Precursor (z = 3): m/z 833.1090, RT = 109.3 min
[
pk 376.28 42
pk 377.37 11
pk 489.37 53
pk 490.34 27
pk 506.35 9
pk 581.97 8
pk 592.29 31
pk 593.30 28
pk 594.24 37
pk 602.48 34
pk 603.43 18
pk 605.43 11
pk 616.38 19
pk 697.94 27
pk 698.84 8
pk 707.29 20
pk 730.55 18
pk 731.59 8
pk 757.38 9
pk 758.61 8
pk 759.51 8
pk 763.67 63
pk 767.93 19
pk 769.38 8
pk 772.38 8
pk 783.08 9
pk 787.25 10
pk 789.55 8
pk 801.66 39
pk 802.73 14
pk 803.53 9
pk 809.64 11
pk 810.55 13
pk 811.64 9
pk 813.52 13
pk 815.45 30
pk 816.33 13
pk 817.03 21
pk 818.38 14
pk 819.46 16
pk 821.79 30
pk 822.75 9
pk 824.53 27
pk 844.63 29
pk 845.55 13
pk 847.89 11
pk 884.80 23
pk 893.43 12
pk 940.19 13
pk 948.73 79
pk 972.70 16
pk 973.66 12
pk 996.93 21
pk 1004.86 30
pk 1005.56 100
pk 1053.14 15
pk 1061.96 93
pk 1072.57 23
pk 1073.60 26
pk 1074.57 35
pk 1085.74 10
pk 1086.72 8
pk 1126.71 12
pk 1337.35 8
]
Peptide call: (tmt)-DHSASFSNSSYLQNQLLK(tmt)
Estimated confidence: 0.99
Chemical formula: C104[13C]8H175N27[15N]2O35
Precursor mass error: +1.5 ppm
Backbone bonds with an ion: 9 of 17
Measured neutral mass: 2496.305 Da
Interpreted peaks:
376.28: y1+
489.37: y2+
602.48: y3+
730.55: y4+
844.63: y5+
972.70: y6+
1085.74: y7+
769.38: y11++
581.97: b9++
707.29: b11++
763.67: b12++
884.80: b14++
948.73: b15++
1004.86: b16++
1061.96: b17++
697.94: b11-H2O++
377.37: y1+ isotope
603.43: y3+ isotope
731.59: y4+ isotope
845.55: y5+ isotope
973.66: y6+ isotope
1086.72: y7+ isotope

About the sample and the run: The sample was sourced from Homo sapiens. The protease here was trypsin. Recorded with CID fragmentation (instrument: Orbitrap Fusion Lumos). Expect fragment mass errors of up to 0.5 m/z.